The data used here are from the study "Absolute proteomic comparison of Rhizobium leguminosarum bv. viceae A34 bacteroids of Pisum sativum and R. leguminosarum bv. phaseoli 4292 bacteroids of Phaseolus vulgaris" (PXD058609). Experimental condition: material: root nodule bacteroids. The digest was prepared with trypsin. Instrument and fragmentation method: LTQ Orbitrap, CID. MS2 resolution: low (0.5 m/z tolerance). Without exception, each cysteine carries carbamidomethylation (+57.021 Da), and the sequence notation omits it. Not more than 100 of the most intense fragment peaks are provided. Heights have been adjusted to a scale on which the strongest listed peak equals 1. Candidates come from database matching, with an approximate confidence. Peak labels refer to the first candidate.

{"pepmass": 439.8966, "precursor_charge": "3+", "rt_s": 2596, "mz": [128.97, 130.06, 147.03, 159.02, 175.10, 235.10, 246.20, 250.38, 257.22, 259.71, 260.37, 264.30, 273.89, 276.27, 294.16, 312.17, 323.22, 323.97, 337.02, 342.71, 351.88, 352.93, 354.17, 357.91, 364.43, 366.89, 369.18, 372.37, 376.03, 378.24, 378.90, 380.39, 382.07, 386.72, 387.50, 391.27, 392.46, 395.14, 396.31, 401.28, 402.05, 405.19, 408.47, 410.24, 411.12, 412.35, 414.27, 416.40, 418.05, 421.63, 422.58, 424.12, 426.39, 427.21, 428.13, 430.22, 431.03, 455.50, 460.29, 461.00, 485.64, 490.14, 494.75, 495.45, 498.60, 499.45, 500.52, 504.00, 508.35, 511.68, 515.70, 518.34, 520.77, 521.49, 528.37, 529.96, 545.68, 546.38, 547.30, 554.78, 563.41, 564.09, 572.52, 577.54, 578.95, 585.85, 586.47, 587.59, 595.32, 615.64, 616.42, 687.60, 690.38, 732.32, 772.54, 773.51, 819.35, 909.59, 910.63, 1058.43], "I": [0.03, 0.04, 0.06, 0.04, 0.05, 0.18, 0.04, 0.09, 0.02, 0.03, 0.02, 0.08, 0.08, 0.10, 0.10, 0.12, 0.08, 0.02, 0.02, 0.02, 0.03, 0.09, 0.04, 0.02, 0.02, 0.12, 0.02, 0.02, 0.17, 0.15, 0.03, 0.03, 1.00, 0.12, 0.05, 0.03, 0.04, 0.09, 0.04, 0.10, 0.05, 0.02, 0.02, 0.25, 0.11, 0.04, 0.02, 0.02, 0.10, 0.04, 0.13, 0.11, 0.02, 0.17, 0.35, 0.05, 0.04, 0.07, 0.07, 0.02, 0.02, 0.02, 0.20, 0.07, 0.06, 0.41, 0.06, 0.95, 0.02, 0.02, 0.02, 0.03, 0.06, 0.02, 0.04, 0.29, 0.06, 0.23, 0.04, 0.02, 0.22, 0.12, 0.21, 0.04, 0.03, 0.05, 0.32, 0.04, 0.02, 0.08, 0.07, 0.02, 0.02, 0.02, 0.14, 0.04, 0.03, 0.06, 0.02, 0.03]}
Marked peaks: 499.45 (y5) | 250.38 (y5^2) | 772.54 (y7) | 386.72 (y7^2) | 909.59 (y8) | 455.50 (y8^2) | 504.00 (y9^2) | 572.52 (y10^2) | 382.07 (y10^3) | 175.10 (b2) | 312.17 (b3) | 546.38 (b5) | 366.89 (b6^2) | 819.35 (b7) | 410.24 (b7^2) | 529.96 (b10^2) | 563.41 (y10-H2O^2) | 528.37 (b5-H2O) | 401.28 (b7-H2O^2) | 273.89 (b5^2 or b7^3) | 294.16 (b3-H2O or y6^2) | 586.47 (y6 or b11^2) | 500.52 (y5 iso1) | 547.30 (b5 iso1) | 773.51 (y7 iso1) | 910.63 (y8 iso1)
Rank 1: SSHPHWSPAAIK
Chance of being right: 0.99
PTMs: none
Molecular formula: C60H88N18O16
Share of listed intensity explained: 55%
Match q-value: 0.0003